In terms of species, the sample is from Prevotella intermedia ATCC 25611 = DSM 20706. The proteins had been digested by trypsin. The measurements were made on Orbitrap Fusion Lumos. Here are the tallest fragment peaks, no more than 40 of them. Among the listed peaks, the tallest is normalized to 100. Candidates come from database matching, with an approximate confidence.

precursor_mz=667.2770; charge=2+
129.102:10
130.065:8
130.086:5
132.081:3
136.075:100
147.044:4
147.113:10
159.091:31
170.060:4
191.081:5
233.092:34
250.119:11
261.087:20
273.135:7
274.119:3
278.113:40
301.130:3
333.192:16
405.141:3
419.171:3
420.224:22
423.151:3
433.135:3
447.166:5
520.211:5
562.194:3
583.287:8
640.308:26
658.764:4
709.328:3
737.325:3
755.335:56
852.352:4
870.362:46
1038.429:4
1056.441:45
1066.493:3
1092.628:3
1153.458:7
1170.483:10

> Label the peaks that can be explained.
136.075 Y immonium
755.335 y6
870.362 y7
1056.441 y8
278.113 b2
159.091 W immonium
640.308 y5
420.224 y3
261.087 b2-NH3
333.192 y2
250.119 a2
147.113 y1
1170.483 y9
129.102 y1-H2O
583.287 y4
273.135 internal-NW-CO
1153.458 y9-NH3
520.211 y8-NH3++
130.086 y1-NH3
447.166 b3-NH3
1038.429 y8-H2O
852.352 y7-H2O
658.764 precursor-NH3++
423.151 internal-N[+0.9840]GYS
737.325 y6-H2O
274.119 internal-SW
301.130 internal-NW
562.194 b4-NH3

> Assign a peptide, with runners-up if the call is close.
1. YNWDN[+0.9840]GYSWK (firm)